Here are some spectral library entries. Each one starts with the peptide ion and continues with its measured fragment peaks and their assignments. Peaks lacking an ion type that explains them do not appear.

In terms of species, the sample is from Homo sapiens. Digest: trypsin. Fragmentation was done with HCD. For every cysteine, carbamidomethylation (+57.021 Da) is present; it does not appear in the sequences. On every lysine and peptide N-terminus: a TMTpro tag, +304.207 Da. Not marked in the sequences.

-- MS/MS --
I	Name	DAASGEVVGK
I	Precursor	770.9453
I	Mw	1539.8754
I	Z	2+
305.215; 27 <tag ion> | 420.242; 75 <b1> | 451.321; 36 <y1> | 463.285; 8 <a2> | 491.279; 28 <b2> | 508.342; 97 <y2>
534.321; 13 <a3> | 562.315; 41 <b3> | 607.410; 62 <y3> | 621.354; 4 <a4> | 649.347; 21 <b4> | 706.374; 12 <b5>
706.478; 28 <y4> | 761.943; 7 <parent-H2O²⁺> | 807.414; 17 <a6> | 835.412; 100 <b6> | 892.543; 21 <y6> | 906.484; 14 <a7>
934.480; 92 <b7> | 979.577; 27 <y7> | 1005.552; 7 <a8> | 1033.548; 66 <b8> | 1050.612; 15 <y8> | 1090.575; 14 <b9>
Conf.: 0.99

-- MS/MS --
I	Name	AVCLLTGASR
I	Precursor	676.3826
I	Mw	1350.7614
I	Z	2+
158.092; 28 <y1-NH3> | 175.119; 100 <y1> | 245.124; 32 <y2-NH3> | 305.215; 37 <tag ion> | 348.258; 32 <a1> | 376.253; 66 <b1>
390.210; 19 <y4> | 475.322; 31 <b2> | 491.256; 26 <y5> | 604.343; 36 <y6> | 635.351; 74 <b3> | 717.425; 23 <y7>
748.436; 94 <b4> | 861.522; 45 <b5> | 877.455; 39 <y8> | 962.574; 26 <b6> | 976.524; 48 <y9>
Conf.: 0.90

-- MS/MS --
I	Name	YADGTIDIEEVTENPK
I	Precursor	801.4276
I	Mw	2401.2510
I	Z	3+
136.076; 5 <imm(Y)> | 183.113; 6 <int VT-H2O> | 201.123; 18 <int VT> | 213.087; 4 <int TE-H2O> | 215.139; 3 <int TI> | 229.118; 18 <int ID>
231.097; 7 <int TE> | 241.082; 5 <int EE-H2O> | 243.133; 7 <int IE> | 259.092; 11 <int EE> | 274.690; 8 <y2²⁺> | 305.215; 10 <tag ion>
312.155; 6 <int TID-H2O> | 330.164; 3 <int TID> | 345.141; 3 <int TEN> | 358.160; 7 <int DIE> | 372.177; 4 <int IEE> | 451.321; 36 <y1>
468.278; 12 <b1> | 539.316; 12 <b2> | 548.373; 100 <y2> | 645.388; 3 <y3-NH3> | 654.341; 20 <b3> | 662.416; 18 <y3>
711.362; 14 <b4> | 773.444; 4 <y4-H2O> | 784.415; 4 <a5> | 791.458; 9 <y4> | 794.399; 20 <b5-H2O> | 812.410; 50 <b5>
892.506; 13 <y5> | 907.484; 5 <b6-H2O> | 925.494; 23 <b6> | 1040.521; 95 <b7> | 1153.606; 14 <b8> | 1282.647; 9 <b9>
1411.690; 7 <b10>
Conf.: 0.99